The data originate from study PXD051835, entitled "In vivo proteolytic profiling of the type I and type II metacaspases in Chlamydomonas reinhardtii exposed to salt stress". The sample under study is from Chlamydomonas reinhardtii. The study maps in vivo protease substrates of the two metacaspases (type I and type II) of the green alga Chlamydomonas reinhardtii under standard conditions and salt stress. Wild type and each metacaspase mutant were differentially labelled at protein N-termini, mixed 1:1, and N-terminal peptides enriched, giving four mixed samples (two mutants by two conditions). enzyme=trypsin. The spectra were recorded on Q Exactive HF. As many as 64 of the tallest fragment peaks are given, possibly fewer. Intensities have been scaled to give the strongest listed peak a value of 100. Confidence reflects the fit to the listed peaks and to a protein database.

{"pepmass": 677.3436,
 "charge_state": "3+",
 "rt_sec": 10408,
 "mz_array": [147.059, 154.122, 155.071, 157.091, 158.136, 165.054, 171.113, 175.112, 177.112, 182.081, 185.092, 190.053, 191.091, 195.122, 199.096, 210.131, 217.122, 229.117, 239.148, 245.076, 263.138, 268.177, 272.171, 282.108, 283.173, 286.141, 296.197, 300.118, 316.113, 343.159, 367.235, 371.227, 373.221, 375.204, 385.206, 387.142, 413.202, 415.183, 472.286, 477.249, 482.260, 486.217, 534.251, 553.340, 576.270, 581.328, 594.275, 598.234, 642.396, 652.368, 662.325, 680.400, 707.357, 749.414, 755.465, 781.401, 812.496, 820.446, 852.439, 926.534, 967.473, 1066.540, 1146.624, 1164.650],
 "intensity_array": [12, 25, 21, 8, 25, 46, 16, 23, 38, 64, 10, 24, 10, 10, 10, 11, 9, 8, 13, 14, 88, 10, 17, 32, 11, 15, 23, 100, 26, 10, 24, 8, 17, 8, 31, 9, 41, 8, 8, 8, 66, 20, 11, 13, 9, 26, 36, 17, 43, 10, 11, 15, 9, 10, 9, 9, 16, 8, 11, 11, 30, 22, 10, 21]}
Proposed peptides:
1. AVDEAPK[Butyryl]ADVVSALPSDLY - fairly confident, 90%
PTMs: butyrylation on K7
Calculated mass: 2029.0256 Da
Cleavages seen: 11 of 18
Protein match: Uncharacterized protein (CHLRE_12g546300v5, A0A2K3D6H5)
Protein positions: 507-525
Taxon: Chlamydomonas reinhardtii
Annotated peaks:
m/z 182.081: y1
m/z 594.275: y5
m/z 967.473: b9
m/z 1066.540: b10
m/z 486.217: b5
m/z 171.113: b2
m/z 286.141: b3
m/z 852.439: b8
m/z 576.270: y5-18
m/z 781.401: b7
m/z 707.357: y6
m/z 415.183: b4